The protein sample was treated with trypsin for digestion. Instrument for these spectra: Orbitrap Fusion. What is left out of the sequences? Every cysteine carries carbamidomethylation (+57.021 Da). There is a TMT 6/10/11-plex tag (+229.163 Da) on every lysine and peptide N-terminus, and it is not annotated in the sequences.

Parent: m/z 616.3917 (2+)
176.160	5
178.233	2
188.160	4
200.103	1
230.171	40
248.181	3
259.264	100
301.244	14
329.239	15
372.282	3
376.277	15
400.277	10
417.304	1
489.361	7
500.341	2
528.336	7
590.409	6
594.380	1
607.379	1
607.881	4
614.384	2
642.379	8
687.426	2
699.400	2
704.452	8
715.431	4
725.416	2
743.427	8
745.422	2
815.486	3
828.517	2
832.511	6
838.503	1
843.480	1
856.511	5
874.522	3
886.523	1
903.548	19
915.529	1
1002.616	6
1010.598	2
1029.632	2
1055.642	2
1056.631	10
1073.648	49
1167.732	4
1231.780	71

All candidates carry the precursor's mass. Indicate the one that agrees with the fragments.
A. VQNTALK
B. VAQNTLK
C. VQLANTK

Best fit: B
b and y ions matched in the spectrum: 6 for A, 12 for B and 4 for C.

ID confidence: almost certain, 99%
Assigned peaks: 230.17 whole tag, 301.24 a1, 329.24 b1, 372.28 a2, 376.28 y1, 400.28 b2, 489.36 y2, 500.34 a3, 528.34 b3, 590.41 y3, 607.88 p-NH3^2, 614.38 a4, 642.38 b4, 687.43 y4-NH3, 704.45 y4, 715.43 a5, 725.42 b5-H2O, 743.43 b5, 815.49 y5-NH3, 828.52 a6, 832.51 y5, 838.50 b6-H2O, 856.51 b6, 886.52 y6-NH3, 903.55 y6, 1231.78 p